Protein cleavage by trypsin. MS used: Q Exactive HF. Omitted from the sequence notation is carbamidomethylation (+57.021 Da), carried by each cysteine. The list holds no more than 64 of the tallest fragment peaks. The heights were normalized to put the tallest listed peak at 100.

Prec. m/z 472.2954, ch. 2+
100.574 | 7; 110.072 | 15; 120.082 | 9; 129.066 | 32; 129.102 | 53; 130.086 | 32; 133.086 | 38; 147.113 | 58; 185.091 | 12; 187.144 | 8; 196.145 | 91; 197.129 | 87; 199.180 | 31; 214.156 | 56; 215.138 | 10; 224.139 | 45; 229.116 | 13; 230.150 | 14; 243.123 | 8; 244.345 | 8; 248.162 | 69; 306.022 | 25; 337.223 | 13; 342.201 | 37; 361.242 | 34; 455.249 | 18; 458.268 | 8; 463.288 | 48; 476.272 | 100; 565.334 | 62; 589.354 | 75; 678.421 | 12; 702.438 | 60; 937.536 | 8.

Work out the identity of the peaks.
{"147.113": "y1 +K", "248.162": "y2 +T", "361.242": "y3 +L", "476.272": "y4 +D", "589.354": "y5 +I", "702.438": "y6 +L", "129.102": "y1-H2O", "130.086": "y1-NH3", "230.150": "y2-H2O", "224.139": "b2-H2O", "337.223": "b3-H2O", "565.334": "b5-H2O", "678.421": "b6-H2O", "214.156": "a2", "463.288": "precursor-H2O^2", "187.144": "int(LT-CO)", "197.129": "int(LT-H2O)", "215.138": "int(LT)", "229.116": "int(ID)", "342.201": "int(LID)"}

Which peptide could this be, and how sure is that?
QILIDLTK
Certainty: 0.99

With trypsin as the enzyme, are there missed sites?
No.